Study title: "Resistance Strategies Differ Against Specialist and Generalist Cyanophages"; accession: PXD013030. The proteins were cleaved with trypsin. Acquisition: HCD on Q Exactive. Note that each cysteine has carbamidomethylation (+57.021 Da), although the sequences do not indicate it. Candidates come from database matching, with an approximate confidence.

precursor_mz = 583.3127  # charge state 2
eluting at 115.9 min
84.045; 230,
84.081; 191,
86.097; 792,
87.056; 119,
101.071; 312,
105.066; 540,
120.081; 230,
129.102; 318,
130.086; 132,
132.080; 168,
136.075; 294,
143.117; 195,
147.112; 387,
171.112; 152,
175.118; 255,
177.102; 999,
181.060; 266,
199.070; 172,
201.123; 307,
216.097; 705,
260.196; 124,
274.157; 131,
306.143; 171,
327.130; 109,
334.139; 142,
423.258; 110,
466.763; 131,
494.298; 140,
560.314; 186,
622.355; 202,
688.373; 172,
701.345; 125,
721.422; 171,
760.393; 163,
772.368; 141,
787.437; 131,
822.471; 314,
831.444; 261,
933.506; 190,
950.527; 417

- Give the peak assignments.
  147.112 = y(1) +K, 260.196 = y(2) +L, 423.258 = y(3) +Y, 494.298 = y(4) +A, 622.355 = y(5) +Q, 721.422 = y(6) +V, 822.471 = y(7) +T, 950.527 = y(8) +Q, 216.097 = b(2) +SQ, 129.102 = y(1)-H2O, 130.086 = y(1)-NH3, 933.506 = y(8)-NH3, 466.763 = y(8)-H2O²⁺, 199.070 = b(2)-NH3, 327.130 = b(3)-NH3, 201.123 = int(TV), 84.045 = immonium Q-NH3, 84.081 = immonium K-NH3, 86.097 = immonium L/I, 101.071 = immonium Q, 136.075 = immonium Y

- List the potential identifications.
  - SQQTVQAYLK | 0.99

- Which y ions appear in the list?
  y1, y2, y3, y4, y5, y6, y7 and y8.